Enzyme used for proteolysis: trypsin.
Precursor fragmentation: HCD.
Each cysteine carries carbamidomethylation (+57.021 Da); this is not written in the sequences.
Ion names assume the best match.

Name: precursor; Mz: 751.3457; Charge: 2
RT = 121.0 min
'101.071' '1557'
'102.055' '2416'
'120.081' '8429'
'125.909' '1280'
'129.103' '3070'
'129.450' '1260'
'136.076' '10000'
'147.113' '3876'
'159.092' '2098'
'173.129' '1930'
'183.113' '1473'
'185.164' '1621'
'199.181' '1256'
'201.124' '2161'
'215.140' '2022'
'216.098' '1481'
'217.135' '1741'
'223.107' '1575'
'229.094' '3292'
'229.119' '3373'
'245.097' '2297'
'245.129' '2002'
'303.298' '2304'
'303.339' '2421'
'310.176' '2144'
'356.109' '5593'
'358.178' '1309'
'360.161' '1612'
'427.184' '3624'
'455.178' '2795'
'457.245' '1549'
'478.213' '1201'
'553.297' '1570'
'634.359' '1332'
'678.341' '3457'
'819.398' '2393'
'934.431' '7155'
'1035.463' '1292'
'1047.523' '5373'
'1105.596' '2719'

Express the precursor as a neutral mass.
Multiplying (m/z − 1.00728) by 2 gives a neutral mass of 1500.677 Da.

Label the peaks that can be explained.
| m/z | ion |
|---|---|
| 147.11 | y1+ |
| 310.18 | y2+ |
| 457.25 | y3+ |
| 819.40 | y6+ |
| 934.43 | y7+ |
| 1047.52 | y8+ |
| 356.11 | b3+ |
| 455.18 | b4+ |
| 129.10 | y1-H2O+ |
| 427.18 | a4+ |
| 201.12 | internal EV-CO |
| 216.10 | internal SQ |
| 229.12 | internal EV |
| 101.07 | immonium Q |
| 102.06 | immonium E |
| 120.08 | immonium F |
| 136.08 | immonium Y |

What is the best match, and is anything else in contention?
(pyro)-QDEVIDSQFFYK (0.99)